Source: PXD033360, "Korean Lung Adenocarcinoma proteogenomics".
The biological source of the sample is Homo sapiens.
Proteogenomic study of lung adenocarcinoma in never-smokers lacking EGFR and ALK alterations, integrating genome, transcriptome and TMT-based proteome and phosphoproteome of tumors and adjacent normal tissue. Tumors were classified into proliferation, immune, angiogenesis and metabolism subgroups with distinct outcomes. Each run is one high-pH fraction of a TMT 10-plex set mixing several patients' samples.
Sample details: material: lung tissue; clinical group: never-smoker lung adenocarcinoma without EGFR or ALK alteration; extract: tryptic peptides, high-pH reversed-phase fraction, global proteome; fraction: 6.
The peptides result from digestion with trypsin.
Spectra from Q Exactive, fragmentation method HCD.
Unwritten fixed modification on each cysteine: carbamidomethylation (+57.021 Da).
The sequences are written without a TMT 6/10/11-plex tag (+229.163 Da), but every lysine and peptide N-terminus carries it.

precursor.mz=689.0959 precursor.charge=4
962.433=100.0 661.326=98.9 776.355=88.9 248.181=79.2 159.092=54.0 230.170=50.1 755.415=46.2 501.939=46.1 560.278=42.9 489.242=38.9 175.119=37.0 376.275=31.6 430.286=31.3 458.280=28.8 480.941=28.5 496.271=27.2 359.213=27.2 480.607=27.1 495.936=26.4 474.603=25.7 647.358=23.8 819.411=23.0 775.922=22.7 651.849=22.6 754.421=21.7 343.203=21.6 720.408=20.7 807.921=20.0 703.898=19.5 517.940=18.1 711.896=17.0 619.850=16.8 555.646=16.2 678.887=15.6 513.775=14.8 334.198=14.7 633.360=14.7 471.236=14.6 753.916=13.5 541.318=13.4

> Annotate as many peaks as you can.
175.119 y1+ +R; 489.242 y4+ +GQE; 560.278 y5+ +A; 661.326 y6+ +T; 776.355 y7+ +D; 962.433 y8+ +W; 359.213 b1+ +E; 458.280 b2+ +V; 819.411 b5+ +M(ox)VD; 651.849 b9++; 541.318 b3-CH4SO+; 755.415 b5-CH4SO+; 430.286 a2+; 159.092 W immonium; 230.170 tag ion

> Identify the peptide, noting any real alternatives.
1. EVM(ox)VDDRLVTM(ox)QIWDTAGQER, highly likely

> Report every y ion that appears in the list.
y1, y4, y5, y6, y7 and y8.

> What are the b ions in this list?
b1, b2, b5 and b9.

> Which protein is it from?
Ras-related protein Rab-7a (RAB7A, P51149), residues 49 to 69.

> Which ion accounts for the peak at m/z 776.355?
The peak at m/z 776.355 is assigned to y7+, which represents the last 7 residues (DTAGQER), charge 1+.